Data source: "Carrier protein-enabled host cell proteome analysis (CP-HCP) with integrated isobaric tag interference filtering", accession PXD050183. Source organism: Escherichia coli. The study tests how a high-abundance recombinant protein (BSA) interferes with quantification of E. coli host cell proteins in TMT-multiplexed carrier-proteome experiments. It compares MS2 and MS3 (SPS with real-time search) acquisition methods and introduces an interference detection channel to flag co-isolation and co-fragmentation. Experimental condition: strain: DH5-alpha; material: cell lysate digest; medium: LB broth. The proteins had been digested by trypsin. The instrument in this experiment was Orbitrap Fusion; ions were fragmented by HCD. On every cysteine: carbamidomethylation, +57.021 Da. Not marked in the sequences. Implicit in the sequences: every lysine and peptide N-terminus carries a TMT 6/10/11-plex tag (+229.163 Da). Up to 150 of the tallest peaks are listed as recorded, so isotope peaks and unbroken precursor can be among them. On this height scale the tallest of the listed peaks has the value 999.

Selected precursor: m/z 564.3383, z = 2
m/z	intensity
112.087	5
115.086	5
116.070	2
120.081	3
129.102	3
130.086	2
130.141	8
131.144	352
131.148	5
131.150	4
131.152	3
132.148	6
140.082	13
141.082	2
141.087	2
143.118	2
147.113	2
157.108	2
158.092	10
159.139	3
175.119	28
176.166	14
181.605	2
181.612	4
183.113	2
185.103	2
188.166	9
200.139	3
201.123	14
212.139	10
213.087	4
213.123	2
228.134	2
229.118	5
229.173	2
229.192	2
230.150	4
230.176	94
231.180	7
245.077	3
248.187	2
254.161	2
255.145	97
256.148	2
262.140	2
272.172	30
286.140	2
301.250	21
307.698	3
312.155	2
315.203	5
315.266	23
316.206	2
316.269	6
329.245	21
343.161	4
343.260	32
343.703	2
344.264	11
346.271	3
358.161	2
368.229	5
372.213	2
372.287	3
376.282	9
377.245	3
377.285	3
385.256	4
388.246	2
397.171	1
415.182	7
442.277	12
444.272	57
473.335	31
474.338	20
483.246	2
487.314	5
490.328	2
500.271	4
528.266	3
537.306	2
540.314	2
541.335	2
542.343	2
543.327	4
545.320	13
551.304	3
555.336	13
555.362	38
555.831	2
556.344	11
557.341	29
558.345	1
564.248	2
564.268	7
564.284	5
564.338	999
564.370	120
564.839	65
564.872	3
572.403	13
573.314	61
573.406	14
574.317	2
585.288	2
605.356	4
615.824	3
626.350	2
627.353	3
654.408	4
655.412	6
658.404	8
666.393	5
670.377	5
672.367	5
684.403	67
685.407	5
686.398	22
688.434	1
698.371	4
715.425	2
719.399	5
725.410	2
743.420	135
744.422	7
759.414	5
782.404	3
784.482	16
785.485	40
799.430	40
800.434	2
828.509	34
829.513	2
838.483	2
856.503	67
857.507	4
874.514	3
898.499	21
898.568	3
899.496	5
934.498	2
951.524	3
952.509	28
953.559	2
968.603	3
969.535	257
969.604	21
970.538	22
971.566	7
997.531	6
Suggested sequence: VDEIGLPR
Conf.: secure
Formula: C47[13C]4H87N12[15N]O15 | Calculated mass: 1126.6549 Da | Precursor mass error: +6.3 ppm | Share of listed intensity explained: 64% | Protein: Lactaldehyde dehydrogenase (aldA, P25553) | Position in protein: 192-199 | Species: Escherichia coli | Observed mass: 1126.662 Da | Specificity: one end was not made by the enzyme | Stretches of unproven order: none
Ions assigned: 564.338 [p^2] | 131.144 [reporter ion] | 743.420 [b5] | 255.145 [y2-NH3] | 856.503 [b6] | 684.403 [y6] | 564.839 [p^2 iso1] | 573.314 [b3] | 799.430 [y7] | 555.362 [y5] | 828.509 [a6] | 272.172 [y2] | 175.119 [y1] | 686.398 [b4] | 545.320 [a3] | 555.336 [p-H2O^2] | 442.277 [y4] | 158.092 [y1-NH3] | 130.141 [reporter ion] | 744.422 [b5 iso1] | 415.182 [internal DEIG] | 131.148 [reporter ion] | 368.229 [y3-NH3] | 112.087 [imm. R-NH3] | 685.407 [y6 iso1] | 666.393 [y6-H2O] | 131.150 [reporter ion] | 385.256 [y3] | 857.507 [b6 iso1] | 782.404 [y7-NH3] | 245.077 [internal DE] | 131.152 [reporter ion] | 157.108 [y1-H2O] | 254.161 [y2-H2O] | 829.513 [a6 iso1] | 256.148 [y2-NH3 iso1] | 953.559 [b7] | 800.434 [y7 iso1] | 358.161 [internal DEI] | 838.483 [b6-H2O] | 725.410 [b5-H2O] | 574.317 [b3 iso1]